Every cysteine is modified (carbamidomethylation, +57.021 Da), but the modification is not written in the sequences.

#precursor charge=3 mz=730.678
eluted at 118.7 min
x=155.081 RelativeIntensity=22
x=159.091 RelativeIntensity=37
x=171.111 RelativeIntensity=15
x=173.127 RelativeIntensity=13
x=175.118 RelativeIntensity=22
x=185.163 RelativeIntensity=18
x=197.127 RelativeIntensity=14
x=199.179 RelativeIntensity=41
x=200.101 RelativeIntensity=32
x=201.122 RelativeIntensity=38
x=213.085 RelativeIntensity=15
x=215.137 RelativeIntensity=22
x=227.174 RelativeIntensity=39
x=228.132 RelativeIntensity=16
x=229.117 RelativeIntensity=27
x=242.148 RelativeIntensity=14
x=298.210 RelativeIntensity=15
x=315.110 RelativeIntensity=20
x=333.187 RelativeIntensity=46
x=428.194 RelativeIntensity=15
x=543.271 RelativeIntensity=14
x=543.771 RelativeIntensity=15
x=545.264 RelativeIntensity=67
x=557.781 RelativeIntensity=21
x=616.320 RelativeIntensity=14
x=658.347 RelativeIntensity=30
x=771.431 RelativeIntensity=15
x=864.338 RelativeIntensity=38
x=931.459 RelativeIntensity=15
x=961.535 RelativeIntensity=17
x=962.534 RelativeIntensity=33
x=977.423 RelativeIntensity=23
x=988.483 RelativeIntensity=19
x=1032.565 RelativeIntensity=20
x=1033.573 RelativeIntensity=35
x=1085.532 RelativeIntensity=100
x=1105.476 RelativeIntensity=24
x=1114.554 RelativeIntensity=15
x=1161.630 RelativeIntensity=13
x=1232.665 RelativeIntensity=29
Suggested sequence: YGHAACFGLQPGCLLPDGTR - 0.99
PTMs: only the fixed ones; Monoisotopic mass: 2189.0146 Da; Backbone bonds with an ion: 10 of 19; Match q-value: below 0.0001; Source protein: Thimet oligopeptidase (THOP1, A0A671VJU2); Position in protein: 452-471; Species: Sparus aurata; Precursor neutral mass: 2189.012 Da; Order not shown by the fragments: Y1-G8, P16-D17, G18-T19
Annotation: [(175.118, "y1"), (315.110, "internal PGC"), (333.187, "y3"), (428.194, "internal PGCL"), (543.271, "y10^2"), (543.771, "y10^2 13C"), (545.264, "y5"), (658.347, "y6"), (771.431, "y7"), (864.338, "b8"), (931.459, "y8"), (977.423, "b9"), (988.483, "y9"), (1085.532, "y10"), (1105.476, "b10")]

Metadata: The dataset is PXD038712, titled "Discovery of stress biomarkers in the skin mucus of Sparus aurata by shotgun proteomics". Sample: Sparus aurata. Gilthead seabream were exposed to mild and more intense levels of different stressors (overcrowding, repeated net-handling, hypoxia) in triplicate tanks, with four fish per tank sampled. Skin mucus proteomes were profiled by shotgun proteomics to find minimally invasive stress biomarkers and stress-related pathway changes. Recorded for this sample: material: skin mucus; treatment: repeated net-handling. Digest: trypsin. MS used: Q Exactive.